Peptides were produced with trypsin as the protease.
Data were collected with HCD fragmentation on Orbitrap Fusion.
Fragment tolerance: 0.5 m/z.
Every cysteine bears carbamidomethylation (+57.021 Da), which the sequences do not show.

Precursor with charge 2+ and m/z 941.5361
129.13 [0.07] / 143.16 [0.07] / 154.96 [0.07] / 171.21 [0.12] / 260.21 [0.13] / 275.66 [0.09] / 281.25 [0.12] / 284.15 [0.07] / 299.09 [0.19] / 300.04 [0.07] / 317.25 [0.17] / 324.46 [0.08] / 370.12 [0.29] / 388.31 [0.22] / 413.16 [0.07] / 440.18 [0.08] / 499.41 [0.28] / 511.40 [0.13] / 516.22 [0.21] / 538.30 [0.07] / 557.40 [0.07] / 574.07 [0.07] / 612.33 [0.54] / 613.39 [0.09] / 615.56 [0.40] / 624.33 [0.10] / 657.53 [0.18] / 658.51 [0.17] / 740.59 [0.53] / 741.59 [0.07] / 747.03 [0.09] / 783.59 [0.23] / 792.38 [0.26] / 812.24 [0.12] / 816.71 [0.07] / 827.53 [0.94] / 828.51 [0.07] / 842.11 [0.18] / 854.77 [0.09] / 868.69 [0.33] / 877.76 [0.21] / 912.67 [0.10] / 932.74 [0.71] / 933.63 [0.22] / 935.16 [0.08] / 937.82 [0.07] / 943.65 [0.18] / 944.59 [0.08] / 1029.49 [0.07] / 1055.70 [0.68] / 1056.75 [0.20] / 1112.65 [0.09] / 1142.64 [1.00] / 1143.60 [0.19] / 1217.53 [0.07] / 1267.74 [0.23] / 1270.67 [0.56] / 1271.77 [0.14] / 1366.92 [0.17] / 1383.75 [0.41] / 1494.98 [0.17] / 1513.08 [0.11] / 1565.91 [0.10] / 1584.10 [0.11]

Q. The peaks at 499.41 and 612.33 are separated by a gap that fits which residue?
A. Subtraction gives 112.92, which matches the residue mass of leucine or isoleucine (L/I) (113.08).

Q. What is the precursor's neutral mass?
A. The m/z less the proton mass (1.00728), all multiplied by 2, is 1881.058 Da.

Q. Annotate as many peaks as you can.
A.
129.13: y1-H2O
260.21: y2
281.25: b3-H2O
299.09: b3
317.25: y3
370.12: b4
388.31: y4
499.41: b5
516.22: y5
612.33: b6
613.39: b6 iso1
615.56: y6
740.59: b7
741.59: b7 iso1
783.59: b15++ or y15-H2O++
792.38: y15++
812.24: b16++
827.53: y8 or b8
842.11: y16++
868.69: b17++ or y17-H2O++
877.76: y17++
932.74: prec-H2O++
1055.70: y10 or b10
1142.64: y11
1143.60: y11 iso1
1267.74: b12
1270.67: y12
1271.77: y12 iso1
1366.92: b13
1383.75: y13
1494.98: b14
1513.08: y14
1565.91: b15
1584.10: y15

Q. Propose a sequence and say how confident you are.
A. KAVAELKSDIPDVQAGIK
Conf.: almost certain, 99%
Alternatives: nothing close

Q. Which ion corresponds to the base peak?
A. The peak at m/z 1142.64 belongs to y11, i.e. the last 11 residues (SDIPDVQAGIK), charge 1+.

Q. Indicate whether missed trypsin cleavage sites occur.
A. 2 skipped, after K1 and K7.

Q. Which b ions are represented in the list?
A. b3, b4, b5, b6, b7, b12, b13, b14, b15 and b16.